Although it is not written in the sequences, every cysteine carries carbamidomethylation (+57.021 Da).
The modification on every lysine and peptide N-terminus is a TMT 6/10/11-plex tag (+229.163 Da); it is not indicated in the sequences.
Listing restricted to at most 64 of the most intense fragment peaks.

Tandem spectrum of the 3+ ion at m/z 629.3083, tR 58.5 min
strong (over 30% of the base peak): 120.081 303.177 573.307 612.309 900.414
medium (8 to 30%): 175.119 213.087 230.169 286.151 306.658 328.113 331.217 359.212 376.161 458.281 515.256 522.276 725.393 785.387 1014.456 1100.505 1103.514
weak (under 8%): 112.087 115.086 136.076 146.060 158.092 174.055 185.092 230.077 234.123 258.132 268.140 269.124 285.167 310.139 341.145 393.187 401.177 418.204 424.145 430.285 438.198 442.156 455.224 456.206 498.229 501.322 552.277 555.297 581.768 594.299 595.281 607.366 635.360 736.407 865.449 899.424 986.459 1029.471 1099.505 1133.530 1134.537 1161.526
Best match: EVDPDDNFLPPDQR
Match confidence: 99%
Runners-up: n/a
Calculated mass: 1884.9057 Da
Explained intensity: 84%
Neutral mass: 1884.903 Da
Order not shown by the fragments: P4-D5
Peak annotations: 112.087 = imm. R-NH3; 120.081 = imm. F; 158.092 = y1-NH3; 175.119 = y1; 185.092 = int DP-CO; 213.087 = int DP; 230.077 = int DN; 230.169 = tag ion; 258.132 = y4++; 285.167 = y2-H2O; 286.151 = y2-NH3; 303.177 = y2; 306.658 = y5++; 310.139 = int PPD; 328.113 = int DPD; 331.217 = a1; 341.145 = int PDQ; 359.212 = b1; 401.177 = y3-NH3; 418.204 = y3; 430.285 = a2; 438.198 = int PPDQ; 442.156 = int PDDN; 458.281 = b2; 498.229 = y4-NH3; 515.256 = y4; 555.297 = b3-H2O; 573.307 = b3; 594.299 = y5-H2O; 595.281 = y5-NH3; 612.309 = y5; 725.393 = y6; 785.387 = b5; 900.414 = b6; 986.459 = a7; 1014.456 = b7; 1133.530 = a8; 1134.537 = a8 iso1; 1161.526 = b8

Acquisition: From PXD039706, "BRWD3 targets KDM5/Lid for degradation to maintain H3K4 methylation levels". The origin of the sample is Drosophila melanogaster. Sample conditions: material: embryos; time: 18-24 h after egg laying; extract: anti-HA immunoprecipitation; mixed conditions: BRWD3-HA IP and Oregon-R control IP, 3 replicates each. Peptides were generated by digestion with trypsin. Spectra were recorded on Orbitrap Fusion using HCD fragmentation.